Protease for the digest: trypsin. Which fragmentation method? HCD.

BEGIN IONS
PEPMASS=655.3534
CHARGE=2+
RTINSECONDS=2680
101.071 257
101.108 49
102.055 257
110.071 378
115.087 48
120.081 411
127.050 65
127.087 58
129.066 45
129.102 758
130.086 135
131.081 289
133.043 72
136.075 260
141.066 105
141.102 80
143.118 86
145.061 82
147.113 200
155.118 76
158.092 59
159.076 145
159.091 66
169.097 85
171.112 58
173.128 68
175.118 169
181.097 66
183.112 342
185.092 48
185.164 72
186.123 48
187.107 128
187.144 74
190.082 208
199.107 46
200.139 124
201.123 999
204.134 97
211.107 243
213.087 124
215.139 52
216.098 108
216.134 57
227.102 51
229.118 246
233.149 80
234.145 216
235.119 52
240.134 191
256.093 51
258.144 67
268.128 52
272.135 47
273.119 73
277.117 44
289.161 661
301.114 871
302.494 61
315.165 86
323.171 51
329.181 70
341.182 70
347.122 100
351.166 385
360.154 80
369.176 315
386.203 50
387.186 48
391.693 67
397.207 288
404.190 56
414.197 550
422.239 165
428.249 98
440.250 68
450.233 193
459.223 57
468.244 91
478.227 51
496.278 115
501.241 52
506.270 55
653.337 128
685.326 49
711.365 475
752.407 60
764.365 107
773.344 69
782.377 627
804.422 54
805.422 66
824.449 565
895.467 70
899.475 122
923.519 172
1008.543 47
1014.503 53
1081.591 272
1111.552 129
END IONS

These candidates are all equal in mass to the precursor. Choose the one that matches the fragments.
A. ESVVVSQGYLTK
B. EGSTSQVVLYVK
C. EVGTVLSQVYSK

(C)
Match counts for b and y ions: 1 for A, 1 for B and 10 for C.

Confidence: 0.99
Labelled peaks: 147.113 = y1, 234.145 = y2, 397.207 = y3, 496.278 = y4, 711.365 = y6, 824.449 = y7, 923.519 = y8, 1081.591 = y10, 229.118 = b2, 387.186 = b4, 129.102 = y1-H2O, 130.086 = y1-NH3, 216.134 = y2-H2O, 211.107 = b2-H2O, 268.128 = b3-H2O, 369.176 = b4-H2O, 468.244 = b5-H2O, 102.055 = a1, 201.123 = a2, 258.144 = a3, 315.165 = int. SQV, 329.181 = int. LSQ, 428.249 = int. VLSQ, 478.227 = int. SQVY, 101.071 = imm Q, 101.108 = imm K, 136.075 = imm Y